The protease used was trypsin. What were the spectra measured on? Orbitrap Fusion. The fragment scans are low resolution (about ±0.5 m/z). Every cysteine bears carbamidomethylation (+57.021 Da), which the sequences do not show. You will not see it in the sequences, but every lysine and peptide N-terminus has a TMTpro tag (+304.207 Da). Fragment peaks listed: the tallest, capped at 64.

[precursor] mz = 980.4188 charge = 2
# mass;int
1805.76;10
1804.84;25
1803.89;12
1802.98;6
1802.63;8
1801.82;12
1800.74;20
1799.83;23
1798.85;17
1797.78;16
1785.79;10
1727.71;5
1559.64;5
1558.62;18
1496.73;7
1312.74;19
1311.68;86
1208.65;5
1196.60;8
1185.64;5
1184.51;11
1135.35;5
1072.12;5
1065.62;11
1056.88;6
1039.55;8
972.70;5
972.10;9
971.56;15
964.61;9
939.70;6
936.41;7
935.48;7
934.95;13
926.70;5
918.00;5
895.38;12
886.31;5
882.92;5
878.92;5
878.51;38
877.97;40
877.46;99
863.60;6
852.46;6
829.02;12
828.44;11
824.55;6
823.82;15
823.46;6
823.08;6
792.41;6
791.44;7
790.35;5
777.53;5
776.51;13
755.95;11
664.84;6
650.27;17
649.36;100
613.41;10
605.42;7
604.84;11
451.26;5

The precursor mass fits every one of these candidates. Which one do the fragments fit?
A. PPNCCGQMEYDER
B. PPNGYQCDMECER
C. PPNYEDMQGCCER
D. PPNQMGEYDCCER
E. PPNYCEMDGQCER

Option: E; peptide: PPNYCEMDGQCER.

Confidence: 99%
Fragment ions:
613.41 → b3
649.36 → y5
650.27 → y5 iso1
776.51 → b4
777.53 → b4 iso1
895.38 → y7
971.56 → precursor-H2O(2+)
1065.62 → b6
1184.51 → y9
1185.64 → y9 iso1
1196.60 → b7
1311.68 → b8
1312.74 → b8 iso1
1496.73 → b10
1558.62 → y12
1559.64 → y12 iso1
1785.79 → b12